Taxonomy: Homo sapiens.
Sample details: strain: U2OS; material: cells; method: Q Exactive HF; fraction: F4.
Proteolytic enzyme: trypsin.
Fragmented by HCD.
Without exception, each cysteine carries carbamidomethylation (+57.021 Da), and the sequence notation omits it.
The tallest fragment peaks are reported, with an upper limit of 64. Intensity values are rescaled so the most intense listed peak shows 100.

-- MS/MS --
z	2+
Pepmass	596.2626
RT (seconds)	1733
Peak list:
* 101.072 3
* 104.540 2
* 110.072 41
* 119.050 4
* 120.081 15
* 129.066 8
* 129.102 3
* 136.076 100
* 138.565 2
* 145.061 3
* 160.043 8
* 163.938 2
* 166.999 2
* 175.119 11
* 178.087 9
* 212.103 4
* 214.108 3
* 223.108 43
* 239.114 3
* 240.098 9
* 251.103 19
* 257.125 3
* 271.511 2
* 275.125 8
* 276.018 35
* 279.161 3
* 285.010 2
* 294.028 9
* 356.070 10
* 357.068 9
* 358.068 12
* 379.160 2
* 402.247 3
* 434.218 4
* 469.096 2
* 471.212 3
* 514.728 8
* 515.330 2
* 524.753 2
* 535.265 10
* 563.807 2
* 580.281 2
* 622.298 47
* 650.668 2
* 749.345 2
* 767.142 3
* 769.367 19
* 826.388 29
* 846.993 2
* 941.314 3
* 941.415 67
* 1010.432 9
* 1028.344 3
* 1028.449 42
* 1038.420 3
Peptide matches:
1. YSN[Deamidated]GFSTMQR (0.99)
Mods: deamidation on N3; Elemental formula: C50H74N14O18S; Mass error: +6.7 ppm; Matched intensity: 65%; Neutral mass: 1190.511 Da
What each peak is: 136.076: immonium Y; 941.415: y8; 622.298: y5; 223.108: a2; 1028.449: y9; 826.388: y7; 769.367: y6; 251.103: b2; 120.081: immonium F; 175.119: y1; 535.265: y4; 1010.432: y9-H2O; 514.728: y9 2+; 434.218: y3; 471.212: y8 2+; 101.072: immonium Q